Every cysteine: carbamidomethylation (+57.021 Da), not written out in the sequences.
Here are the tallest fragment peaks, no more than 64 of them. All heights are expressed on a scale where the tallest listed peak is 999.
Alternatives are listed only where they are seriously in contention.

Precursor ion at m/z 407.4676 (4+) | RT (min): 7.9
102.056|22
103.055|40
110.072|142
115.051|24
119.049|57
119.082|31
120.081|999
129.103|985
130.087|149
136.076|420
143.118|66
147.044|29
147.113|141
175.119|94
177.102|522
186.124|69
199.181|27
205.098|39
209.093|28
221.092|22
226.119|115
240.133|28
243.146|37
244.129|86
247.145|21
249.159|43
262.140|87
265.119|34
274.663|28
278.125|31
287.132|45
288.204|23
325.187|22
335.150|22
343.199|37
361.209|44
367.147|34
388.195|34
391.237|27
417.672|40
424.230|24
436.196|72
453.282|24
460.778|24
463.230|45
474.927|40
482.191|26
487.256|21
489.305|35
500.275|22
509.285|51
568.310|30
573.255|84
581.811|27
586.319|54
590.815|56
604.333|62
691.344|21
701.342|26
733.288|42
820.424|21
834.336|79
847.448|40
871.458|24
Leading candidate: GFGGKYGIDKDKVDK
Estimated probability: 99%
Could also be: none
Mods: none | Elemental formula: C73H115N19O23 | Calculated mass: 1625.8413 Da | Matched intensity: 72% | Cleavages seen: 9 of 14 | Source protein: Src substrate cortactin (CTTN, Q14247) | Organism: Homo sapiens | Measured neutral mass: 1625.841 Da | Order not fixed by the main ion series: G1-F2, G3-K5, G7-I8, D9-K10
Assigned peaks: 120.08 is imm. F; 129.10 is y1-H2O; 177.10 is a2; 136.08 is imm. Y; 130.09 is y1-NH3; 147.11 is y1; 262.14 is y2; 244.13 is y2-H2O; 186.12 is int(GK); 604.33 is y5; 590.82 is y10++; 586.32 is y5-H2O; 509.29 is y9++; 361.21 is y3; 847.45 is y7; 474.93 is y13+++; 205.10 is b2; 243.15 is int(GGK); 343.20 is y3-H2O; 489.31 is y4; 581.81 is y10-H2O++; 115.05 is int(GG); 424.23 is y7++; 221.09 is int(YG); 500.28 is y9-H2O++

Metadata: Sample source (organism): Homo sapiens. Experimental condition: material: fibroblast cells; treatment: interleukin 1-beta; extract: nuclear protein fraction; method: data-dependent LC-MS/MS, Q Exactive, label-free. Peptides were produced with trypsin as the protease. The fragmentation method was HCD.